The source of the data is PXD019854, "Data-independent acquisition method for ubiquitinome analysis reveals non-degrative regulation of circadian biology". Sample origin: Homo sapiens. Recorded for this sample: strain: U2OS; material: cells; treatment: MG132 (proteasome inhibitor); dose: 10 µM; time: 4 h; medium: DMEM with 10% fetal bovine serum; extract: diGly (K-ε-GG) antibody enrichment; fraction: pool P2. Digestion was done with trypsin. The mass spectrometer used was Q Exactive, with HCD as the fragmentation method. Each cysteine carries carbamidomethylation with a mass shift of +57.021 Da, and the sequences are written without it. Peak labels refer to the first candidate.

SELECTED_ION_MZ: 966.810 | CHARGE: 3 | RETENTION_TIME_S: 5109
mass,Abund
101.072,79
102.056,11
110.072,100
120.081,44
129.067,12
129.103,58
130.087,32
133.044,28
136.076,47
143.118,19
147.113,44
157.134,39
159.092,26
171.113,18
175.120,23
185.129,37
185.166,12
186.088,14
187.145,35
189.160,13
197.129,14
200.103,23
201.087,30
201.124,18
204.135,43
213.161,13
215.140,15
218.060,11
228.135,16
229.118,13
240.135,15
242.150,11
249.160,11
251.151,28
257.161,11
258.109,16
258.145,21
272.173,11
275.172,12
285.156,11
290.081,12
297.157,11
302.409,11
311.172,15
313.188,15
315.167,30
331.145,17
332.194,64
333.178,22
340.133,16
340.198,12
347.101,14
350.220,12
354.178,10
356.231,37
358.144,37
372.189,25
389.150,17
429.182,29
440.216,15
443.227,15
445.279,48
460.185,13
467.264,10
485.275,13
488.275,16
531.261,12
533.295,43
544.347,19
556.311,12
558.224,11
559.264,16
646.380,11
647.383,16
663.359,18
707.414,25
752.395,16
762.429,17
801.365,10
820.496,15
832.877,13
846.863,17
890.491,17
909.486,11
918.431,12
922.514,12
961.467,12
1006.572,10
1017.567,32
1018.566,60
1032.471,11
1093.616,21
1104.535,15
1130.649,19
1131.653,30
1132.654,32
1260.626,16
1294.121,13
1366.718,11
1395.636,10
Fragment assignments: 101.072 = Q immonium, 102.056 = E immonium, 110.072 = H immonium, 129.103 = y1-H2O+, 130.087 = y1-NH3+, 133.044 = C(cam) immonium, 136.076 = Y immonium, 147.113 = y1+, 157.134 = a2+, 159.092 = W immonium, 185.129 = b2+, 257.161 = y2-H2O+, 258.145 = y2-NH3+, 275.172 = y2+, 313.188 = b3+, 315.167 = y3-NH3+, 332.194 = y3+, 445.279 = y4+, 544.347 = y5+, 707.414 = y6+, 752.395 = y12++, 820.496 = y7+, 846.863 = b14++, 1006.572 = y8+, 1093.616 = y9+, 1366.718 = y11+, 1395.636 = b12+
Peptide: IAQESNDHVCLQHCLSWLYVLGQK
Estimated confidence: confident
Monoisotopic mass: 2897.3953 Da; Species: Homo sapiens; Observed mass: 2897.408 Da; Residues whose order the peaks leave open: I1-A2, E4-Q12